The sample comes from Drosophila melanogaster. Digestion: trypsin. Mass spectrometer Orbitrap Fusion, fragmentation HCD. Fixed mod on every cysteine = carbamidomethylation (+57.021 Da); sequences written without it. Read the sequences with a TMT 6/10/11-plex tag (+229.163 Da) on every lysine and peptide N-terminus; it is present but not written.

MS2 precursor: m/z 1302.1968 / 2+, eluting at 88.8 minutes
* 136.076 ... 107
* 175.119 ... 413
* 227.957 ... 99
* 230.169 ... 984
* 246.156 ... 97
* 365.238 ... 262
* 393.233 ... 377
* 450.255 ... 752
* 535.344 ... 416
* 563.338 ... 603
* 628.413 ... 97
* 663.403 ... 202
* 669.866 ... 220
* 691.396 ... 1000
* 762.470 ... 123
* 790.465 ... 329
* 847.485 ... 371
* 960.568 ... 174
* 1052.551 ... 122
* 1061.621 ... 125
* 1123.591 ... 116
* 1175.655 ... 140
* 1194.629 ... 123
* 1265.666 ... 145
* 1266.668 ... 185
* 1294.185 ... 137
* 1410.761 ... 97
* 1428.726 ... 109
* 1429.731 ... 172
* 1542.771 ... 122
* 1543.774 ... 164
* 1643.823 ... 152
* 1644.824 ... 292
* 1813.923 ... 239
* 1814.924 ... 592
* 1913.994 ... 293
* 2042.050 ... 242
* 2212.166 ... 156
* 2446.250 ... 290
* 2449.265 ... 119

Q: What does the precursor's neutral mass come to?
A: The calculation (m/z − 1.00728) × 2 returns 2602.379 Da.

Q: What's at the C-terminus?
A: Arginine, written R.

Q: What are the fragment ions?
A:
175.119,y(1) +R
246.156,y(2) +A
628.413,y(6)
1052.551,y(9) +YCT
1123.591,y(10) +A
1194.629,y(11) +A
1265.666,y(12) +A
1428.726,y(13) +Y
1542.771,y(14) +N
1643.823,y(15) +T
1813.923,y(17) +GL
393.233,b(1) +Y
450.255,b(2) +G
563.338,b(3) +I
691.396,b(4) +Q
790.465,b(5) +V
847.485,b(6) +G
960.568,b(7) +L
1061.621,b(8) +T
1175.655,b(9) +N
365.238,a(1)
535.344,a(3)
663.403,a(4)
762.470,a(5)
136.076,imm. Y
230.169,whole tag
1266.668,y(12) isotope
1429.731,y(13) isotope
1543.774,y(14) isotope
1644.824,y(15) isotope

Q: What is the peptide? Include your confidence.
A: YGIQVGLTNYAAAYCTGLLVAR - very high

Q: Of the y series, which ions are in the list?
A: y1, y2, y6, y9, y10, y11, y12, y13, y14, y15 and y17.